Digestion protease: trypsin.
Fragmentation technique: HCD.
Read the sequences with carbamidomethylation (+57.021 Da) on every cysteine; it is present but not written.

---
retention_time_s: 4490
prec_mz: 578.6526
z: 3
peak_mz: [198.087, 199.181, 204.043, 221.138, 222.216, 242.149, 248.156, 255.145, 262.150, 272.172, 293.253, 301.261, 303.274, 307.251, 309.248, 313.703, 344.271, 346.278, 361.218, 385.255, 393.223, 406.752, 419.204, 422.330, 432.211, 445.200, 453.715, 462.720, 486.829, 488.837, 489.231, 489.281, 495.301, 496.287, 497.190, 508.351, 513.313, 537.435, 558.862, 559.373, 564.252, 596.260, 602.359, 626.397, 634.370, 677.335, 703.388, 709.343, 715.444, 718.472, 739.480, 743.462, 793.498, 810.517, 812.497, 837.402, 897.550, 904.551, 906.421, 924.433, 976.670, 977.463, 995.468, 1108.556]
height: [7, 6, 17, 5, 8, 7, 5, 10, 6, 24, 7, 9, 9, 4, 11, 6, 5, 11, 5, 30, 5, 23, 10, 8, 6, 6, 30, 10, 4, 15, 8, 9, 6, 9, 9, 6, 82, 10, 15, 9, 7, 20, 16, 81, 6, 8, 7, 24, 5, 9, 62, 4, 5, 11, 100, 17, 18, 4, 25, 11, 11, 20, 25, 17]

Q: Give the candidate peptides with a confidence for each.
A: (carb)-CGVHVLQSALLQLPR, 0.99

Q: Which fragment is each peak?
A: y(2) = 272.172 | y(3) = 385.255 | y(4) = 513.313 | y(5) = 626.397 | y(5)++ = 313.703 | y(6) = 739.480 | y(7) = 810.517 | y(8) = 897.550 | b(1) = 204.043 | b(4) = 497.190 | b(5) = 596.260 | b(6) = 709.343 | b(7) = 837.402 | b(7)++ = 419.204 | b(8) = 924.433 | b(8)++ = 462.720 | b(9) = 995.468 | b(10) = 1108.556 | y(2)-NH3 = 255.145 | y(4)-H2O = 495.301 | y(4)-NH3 = 496.287 | y(7)-NH3 = 793.498 | b(8)-H2O = 906.421 | b(8)-H2O++ = 453.715 | b(9)-H2O = 977.463 | b(9)-H2O++ = 489.231 | internal LQ = 242.149 | internal GVHV = 393.223

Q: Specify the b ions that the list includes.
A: b1, b4, b5, b6, b7, b8, b9 and b10.

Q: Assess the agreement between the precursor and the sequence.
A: With a calculated m/z of 578.6542, the error comes to -2.7 ppm.

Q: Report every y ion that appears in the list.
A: y2, y3, y4, y5, y6, y7 and y8.